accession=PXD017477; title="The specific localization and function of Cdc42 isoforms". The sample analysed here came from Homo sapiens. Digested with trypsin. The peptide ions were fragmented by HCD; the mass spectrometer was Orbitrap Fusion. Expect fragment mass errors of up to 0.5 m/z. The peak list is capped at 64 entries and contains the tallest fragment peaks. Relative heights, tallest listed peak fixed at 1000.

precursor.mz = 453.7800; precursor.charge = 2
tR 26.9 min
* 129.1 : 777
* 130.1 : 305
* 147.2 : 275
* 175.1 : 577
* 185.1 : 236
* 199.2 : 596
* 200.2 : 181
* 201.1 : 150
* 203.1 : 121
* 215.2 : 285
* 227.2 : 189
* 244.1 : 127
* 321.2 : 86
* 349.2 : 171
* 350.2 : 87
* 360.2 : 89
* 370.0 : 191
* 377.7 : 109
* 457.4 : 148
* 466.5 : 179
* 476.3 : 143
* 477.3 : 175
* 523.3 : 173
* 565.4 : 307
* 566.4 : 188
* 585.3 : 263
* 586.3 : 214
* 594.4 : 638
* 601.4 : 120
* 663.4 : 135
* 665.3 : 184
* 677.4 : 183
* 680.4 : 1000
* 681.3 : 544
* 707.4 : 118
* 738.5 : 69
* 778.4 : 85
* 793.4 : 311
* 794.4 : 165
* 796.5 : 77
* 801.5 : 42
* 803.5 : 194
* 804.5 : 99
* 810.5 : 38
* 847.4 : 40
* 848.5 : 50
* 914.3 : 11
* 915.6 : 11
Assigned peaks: 175.1: y1, 466.5: y3, 594.4: y4, 707.4: y5, 778.4: y6, 321.2: y2-NH3
Candidate sequences:
1. KALKQYR (prob. 0.90)
Molecular formula: C41H71N13O10
Calculated mass: 905.5447 Da
Precursor error: +0.8 ppm
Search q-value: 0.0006
Protein: Probable ATP-dependent RNA helicase DDX27 (DDX27, Q96GQ7)
Residues: 727-733
Species: Homo sapiens